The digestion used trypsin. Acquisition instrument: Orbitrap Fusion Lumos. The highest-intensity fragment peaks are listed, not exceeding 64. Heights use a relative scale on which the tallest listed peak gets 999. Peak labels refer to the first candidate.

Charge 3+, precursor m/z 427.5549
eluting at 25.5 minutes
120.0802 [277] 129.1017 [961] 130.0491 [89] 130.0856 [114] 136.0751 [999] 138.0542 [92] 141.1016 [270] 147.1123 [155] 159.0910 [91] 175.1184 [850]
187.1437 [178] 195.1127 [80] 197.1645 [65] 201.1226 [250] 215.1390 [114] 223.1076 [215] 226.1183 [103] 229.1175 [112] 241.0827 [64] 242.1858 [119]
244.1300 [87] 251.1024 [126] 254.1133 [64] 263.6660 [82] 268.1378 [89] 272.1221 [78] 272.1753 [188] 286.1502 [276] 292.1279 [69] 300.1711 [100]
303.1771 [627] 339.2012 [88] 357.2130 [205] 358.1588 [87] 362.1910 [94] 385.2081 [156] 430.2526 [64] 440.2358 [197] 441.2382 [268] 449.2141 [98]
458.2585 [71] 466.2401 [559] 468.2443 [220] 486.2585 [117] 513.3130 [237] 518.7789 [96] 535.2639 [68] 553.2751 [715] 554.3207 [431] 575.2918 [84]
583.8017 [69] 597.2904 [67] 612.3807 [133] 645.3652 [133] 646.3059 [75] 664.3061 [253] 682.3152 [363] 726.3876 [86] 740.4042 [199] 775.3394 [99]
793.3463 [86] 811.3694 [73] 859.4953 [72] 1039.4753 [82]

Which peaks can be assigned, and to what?
m/z 175.1184: y1 +R
m/z 303.1771: y2 +Q
m/z 466.2401: y3 +Y
m/z 553.2751: y4 +S
m/z 682.3152: y5 +E
m/z 1039.4753: y8 +DLE
m/z 242.1858: b2 +LK
m/z 357.2130: b3 +D
m/z 300.1711: b5++ +LE
m/z 286.1502: y2-NH3
m/z 449.2141: y3-NH3
m/z 535.2639: y4-H2O
m/z 268.1378: y4-H2O++
m/z 664.3061: y5-H2O
m/z 793.3463: y6-H2O
m/z 339.2012: b3-H2O
m/z 201.1226: internal-DL-CO
m/z 223.1076: internal-SY-CO
m/z 229.1175: internal-DL
m/z 244.1300: internal-KD
m/z 251.1024: internal-SY
m/z 292.1279: internal-YQ
m/z 358.1588: internal-DLE
m/z 486.2585: internal-KDLE
m/z 136.0751: Imm-Y

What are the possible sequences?
LKDLEESYQR, firm, 99%

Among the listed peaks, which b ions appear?
b2, b3 and b5.